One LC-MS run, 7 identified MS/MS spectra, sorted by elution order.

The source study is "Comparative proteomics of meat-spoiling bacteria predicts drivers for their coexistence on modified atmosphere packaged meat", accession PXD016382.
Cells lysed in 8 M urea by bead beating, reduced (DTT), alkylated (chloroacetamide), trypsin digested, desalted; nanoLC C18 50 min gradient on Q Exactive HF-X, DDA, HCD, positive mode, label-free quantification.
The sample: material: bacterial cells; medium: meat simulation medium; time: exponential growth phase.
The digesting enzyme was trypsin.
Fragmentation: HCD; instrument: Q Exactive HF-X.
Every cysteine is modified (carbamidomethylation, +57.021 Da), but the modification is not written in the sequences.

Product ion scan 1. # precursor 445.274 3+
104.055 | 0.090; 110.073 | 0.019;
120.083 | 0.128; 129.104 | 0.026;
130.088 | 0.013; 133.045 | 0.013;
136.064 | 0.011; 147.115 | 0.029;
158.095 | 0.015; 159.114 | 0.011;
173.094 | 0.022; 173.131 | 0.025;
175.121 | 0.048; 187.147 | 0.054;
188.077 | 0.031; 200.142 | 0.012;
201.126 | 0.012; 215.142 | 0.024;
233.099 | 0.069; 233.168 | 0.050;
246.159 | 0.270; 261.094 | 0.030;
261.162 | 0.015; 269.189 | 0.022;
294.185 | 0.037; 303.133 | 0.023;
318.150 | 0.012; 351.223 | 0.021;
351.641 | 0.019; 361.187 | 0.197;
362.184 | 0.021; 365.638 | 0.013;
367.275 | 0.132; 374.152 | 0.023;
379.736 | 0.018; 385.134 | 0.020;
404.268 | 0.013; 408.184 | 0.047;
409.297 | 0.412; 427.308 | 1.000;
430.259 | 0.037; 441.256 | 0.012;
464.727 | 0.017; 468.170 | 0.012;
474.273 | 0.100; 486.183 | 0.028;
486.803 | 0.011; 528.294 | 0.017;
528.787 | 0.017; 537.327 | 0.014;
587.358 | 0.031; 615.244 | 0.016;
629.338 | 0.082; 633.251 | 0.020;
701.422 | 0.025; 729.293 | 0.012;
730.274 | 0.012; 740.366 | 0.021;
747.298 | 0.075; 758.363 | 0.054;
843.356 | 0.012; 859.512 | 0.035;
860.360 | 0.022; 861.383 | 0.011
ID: LFTLTGPTVTKR (0.90)
Peak annotations:
* 120.083 = imm(F)
* 158.095 = y1-NH3
* 175.121 = y1
* 233.168 = a2
* 261.162 = b2
* 294.185 = y5-NH3++
* 351.223 = y6++
* 379.736 = y7++
* 404.268 = y3
* 430.259 = y8++
* 486.803 = y9++
* 537.327 = y10++
* 587.358 = y5-NH3
* 859.512 = y8
Looks chimeric with: CSHTFNLLDAR/3 at m/z 445.22, with y2 246.159, y3 361.187, b3 385.134, y4 474.273, b4 486.183, b5 633.251, b6 747.298

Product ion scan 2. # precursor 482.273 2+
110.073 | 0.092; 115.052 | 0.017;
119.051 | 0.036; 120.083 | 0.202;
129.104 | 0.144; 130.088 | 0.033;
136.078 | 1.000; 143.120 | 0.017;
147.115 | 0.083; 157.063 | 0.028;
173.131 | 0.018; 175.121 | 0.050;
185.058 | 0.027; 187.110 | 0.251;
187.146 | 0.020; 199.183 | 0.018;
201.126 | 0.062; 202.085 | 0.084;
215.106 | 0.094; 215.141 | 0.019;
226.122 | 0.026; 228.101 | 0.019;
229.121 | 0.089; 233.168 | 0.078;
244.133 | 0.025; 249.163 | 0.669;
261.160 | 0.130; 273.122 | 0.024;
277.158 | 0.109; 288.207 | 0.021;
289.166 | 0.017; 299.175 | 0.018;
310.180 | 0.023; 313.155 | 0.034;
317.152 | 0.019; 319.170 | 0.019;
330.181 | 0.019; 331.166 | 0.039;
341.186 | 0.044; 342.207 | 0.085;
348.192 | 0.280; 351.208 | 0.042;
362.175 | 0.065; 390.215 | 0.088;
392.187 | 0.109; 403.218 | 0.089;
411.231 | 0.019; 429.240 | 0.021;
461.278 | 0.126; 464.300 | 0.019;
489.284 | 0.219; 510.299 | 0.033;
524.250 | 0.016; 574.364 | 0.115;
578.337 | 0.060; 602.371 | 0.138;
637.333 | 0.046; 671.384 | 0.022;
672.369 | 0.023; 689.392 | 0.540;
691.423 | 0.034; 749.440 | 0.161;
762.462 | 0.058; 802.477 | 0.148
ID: DVFLVTNR (0.99)
Peak annotations:
* 120.083 = imm(F)
* 175.121 = y1
* 187.110 = a2
* 215.106 = b2
* 289.166 = y2
* 362.175 = b3
* 390.215 = y3
* 489.284 = y4
* 602.371 = y5
* 749.440 = y6

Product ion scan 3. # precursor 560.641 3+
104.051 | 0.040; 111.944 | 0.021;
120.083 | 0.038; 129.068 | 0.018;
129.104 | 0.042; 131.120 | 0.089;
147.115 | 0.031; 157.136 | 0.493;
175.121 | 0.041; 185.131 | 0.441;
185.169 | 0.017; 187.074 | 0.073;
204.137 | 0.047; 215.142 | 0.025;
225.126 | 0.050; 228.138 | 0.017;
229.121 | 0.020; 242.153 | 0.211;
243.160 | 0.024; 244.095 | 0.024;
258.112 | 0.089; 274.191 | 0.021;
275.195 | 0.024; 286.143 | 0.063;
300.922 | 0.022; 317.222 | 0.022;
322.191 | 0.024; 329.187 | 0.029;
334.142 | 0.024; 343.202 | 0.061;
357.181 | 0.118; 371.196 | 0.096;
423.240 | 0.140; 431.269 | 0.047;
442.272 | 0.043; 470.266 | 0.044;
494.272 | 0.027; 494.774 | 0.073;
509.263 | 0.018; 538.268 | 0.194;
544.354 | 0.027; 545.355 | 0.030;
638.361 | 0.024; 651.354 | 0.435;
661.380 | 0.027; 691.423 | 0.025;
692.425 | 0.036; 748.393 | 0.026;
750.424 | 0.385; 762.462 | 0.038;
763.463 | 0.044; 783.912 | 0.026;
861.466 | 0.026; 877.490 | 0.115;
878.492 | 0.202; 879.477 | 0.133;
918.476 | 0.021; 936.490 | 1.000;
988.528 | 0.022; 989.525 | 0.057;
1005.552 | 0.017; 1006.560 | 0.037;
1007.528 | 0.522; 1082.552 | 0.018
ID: LAGDKLDSEITQYVK (0.98)
Peak annotations:
* 129.104 = y1-H2O
* 147.115 = y1
* 157.136 = a2
* 185.131 = b2
* 242.153 = b3
* 244.095 = int. AGD
* 329.187 = a4
* 343.202 = int. ITQ
* 357.181 = b4
* 638.361 = y5
* 748.393 = y13++
* 783.912 = y14++
* 1082.552 = y9
Looks chimeric with: IAGEVLDTFR/2 at m/z 560.81, with y1 175.121, y2 322.191, b4 371.196, y3 423.240, b5 470.266, y4 538.268, y5 651.354, y6 750.424, y8 936.490, y9 1007.528

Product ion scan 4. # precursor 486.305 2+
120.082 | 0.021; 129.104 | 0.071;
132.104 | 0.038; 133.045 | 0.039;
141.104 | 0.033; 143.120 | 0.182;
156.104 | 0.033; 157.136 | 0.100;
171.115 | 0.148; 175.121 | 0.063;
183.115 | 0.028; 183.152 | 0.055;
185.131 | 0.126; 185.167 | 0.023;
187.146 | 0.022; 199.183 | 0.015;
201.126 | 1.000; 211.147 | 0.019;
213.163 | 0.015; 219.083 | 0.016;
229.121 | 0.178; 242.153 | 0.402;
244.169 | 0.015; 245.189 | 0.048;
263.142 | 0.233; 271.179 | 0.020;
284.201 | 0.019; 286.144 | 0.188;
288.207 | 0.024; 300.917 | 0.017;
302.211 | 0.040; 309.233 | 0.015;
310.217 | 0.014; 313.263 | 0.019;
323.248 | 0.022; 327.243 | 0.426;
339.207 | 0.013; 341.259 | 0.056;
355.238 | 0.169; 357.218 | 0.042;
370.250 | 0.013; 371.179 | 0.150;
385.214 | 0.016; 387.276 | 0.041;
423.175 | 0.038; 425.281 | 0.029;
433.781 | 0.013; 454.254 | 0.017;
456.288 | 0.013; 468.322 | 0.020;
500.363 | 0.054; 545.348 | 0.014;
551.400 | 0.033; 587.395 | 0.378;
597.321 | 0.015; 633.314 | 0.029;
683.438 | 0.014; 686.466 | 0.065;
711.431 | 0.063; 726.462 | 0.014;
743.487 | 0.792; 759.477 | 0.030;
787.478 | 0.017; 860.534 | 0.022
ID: DIGVSLVIR (0.99)
Peak annotations:
* 143.120 = int. IG-CO
* 171.115 = int. IG
* 175.121 = y1
* 185.167 = int. LV-CO
* 201.126 = a2
* 213.163 = int. LV
* 229.121 = b2
* 271.179 = y2-NH3
* 286.144 = b3
* 288.207 = y2
* 357.218 = a4
* 370.250 = y3-NH3
* 385.214 = b4
* 387.276 = y3
* 500.363 = y4
* 587.395 = y5
* 686.466 = y6
* 726.462 = y7-NH3
* 743.487 = y7

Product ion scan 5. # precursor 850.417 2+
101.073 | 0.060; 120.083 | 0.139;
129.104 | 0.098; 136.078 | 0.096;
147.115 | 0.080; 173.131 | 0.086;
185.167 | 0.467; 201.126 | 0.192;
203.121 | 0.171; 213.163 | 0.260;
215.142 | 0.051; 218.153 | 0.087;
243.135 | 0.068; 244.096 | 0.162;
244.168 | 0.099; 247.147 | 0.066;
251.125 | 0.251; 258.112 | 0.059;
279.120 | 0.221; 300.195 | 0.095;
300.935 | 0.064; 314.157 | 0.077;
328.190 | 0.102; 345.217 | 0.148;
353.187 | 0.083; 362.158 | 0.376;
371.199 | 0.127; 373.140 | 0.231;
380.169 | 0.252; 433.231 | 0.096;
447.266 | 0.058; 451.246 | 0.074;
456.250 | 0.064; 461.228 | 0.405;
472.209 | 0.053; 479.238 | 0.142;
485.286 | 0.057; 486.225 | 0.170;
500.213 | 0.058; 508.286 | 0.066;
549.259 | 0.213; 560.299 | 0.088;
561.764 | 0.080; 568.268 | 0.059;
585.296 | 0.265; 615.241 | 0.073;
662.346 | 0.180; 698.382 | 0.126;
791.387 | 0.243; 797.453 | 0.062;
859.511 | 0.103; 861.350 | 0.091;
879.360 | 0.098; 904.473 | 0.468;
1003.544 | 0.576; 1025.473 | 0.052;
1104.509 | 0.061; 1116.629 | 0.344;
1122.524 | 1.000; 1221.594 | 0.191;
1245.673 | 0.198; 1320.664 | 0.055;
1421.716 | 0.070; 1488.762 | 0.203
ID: FMTVVPSWEDYTPK (0.99)
Peak annotations:
* 120.083 = imm(F)
* 129.104 = y1-H2O
* 136.078 = imm(Y)
* 147.115 = y1
* 244.168 = y2
* 251.125 = a2
* 279.120 = b2
* 300.195 = int. TVV
* 328.190 = y3-NH3
* 345.217 = y3
* 362.158 = b3-H2O
* 380.169 = b3
* 451.246 = a4
* 461.228 = b4-H2O
* 479.238 = b4
* 508.286 = y4
* 560.299 = b5-H2O
* 561.764 = y9++
* 1025.473 = y8
* 1104.509 = y9-H2O
* 1122.524 = y9
* 1221.594 = y10
* 1320.664 = y11
* 1421.716 = y12
Looks chimeric with: LVDQEIVLEISDEAK/2 at m/z 850.96, with b2 213.163, y2 218.153, b4 456.250, y5 549.259, b5 585.296, y6 662.346, b6 698.382, y7 791.387, b7 797.453, y8 904.473, y9 1003.544, y10 1116.629, y11 1245.673, y13 1488.762

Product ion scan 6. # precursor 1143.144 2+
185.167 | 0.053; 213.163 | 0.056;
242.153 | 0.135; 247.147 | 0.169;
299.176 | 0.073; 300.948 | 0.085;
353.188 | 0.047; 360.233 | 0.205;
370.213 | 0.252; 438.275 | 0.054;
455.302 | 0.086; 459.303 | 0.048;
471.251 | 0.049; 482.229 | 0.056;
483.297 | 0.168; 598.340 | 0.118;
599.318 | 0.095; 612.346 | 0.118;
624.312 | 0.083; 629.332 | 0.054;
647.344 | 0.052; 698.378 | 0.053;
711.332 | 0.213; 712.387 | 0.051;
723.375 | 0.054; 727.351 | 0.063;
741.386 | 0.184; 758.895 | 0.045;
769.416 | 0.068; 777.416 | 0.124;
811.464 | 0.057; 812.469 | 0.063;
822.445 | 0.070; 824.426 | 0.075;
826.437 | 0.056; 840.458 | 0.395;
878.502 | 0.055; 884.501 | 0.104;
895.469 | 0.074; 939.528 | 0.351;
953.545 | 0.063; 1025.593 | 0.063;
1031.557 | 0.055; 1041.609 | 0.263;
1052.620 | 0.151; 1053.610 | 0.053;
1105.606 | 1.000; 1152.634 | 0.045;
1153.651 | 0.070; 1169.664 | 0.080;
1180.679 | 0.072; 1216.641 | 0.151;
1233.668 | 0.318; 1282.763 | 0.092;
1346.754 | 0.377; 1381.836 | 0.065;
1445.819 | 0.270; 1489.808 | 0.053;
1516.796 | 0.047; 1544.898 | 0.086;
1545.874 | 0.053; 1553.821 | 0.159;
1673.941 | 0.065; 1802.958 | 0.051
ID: AGLQIEEVVLQPLAISSAAM(ox)TK (0.99)
Peak annotations:
* 185.167 = int. VL-CO
* 213.163 = int. VL
* 242.153 = b3
* 299.176 = int. GLQ
* 353.188 = b4-NH3
* 370.213 = b4
* 438.275 = int. VLQP
* 455.302 = a5
* 471.251 = int. IEEV
* 483.297 = b5
* 612.346 = b6
* 624.312 = y6
* 647.344 = y7-CH4SO
* 711.332 = y7
* 723.375 = b7-H2O
* 741.386 = b7
* 822.445 = b8-H2O
* 824.426 = y8
* 840.458 = b8
* 895.469 = y9
* 939.528 = b9
* 1041.609 = y11-CH4SO
* 1052.620 = b10
* 1105.606 = y11
* 1169.664 = y12-CH4SO
* 1180.679 = b11
* 1216.641 = y12-NH3
* 1233.668 = y12
* 1346.754 = y13
* 1445.819 = y14
* 1544.898 = y15
* 1673.941 = y16
* 1802.958 = y17

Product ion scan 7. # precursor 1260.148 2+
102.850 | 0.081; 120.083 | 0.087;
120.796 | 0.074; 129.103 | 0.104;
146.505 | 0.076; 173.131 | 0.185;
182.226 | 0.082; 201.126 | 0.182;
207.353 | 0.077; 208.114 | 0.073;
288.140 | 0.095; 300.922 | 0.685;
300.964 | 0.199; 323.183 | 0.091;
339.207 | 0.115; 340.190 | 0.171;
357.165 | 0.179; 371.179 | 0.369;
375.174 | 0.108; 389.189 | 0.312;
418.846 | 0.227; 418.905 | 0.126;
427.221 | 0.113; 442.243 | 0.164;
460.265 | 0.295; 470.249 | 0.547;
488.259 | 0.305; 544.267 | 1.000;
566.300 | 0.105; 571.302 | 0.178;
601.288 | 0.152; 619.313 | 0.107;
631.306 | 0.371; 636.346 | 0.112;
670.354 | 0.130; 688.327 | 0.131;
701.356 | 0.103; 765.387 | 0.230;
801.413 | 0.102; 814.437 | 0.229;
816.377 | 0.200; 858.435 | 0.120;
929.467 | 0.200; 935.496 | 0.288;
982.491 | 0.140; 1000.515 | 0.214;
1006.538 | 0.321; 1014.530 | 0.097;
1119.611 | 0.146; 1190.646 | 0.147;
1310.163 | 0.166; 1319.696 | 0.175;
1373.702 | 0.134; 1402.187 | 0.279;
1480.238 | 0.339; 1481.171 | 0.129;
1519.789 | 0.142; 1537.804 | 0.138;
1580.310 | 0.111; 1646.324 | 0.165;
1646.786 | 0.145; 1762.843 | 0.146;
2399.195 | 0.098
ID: TEIDKNIWMLQAFLGQSPLEGE (0.90)
Peak annotations:
* 120.083 = imm(F)
* 340.190 = int. PLE
* 427.221 = int. SPLE
* 544.267 = y5
* 631.306 = y6
* 701.356 = b6
* 814.437 = b7
* 816.377 = y8
* 929.467 = y9
* 1000.515 = b8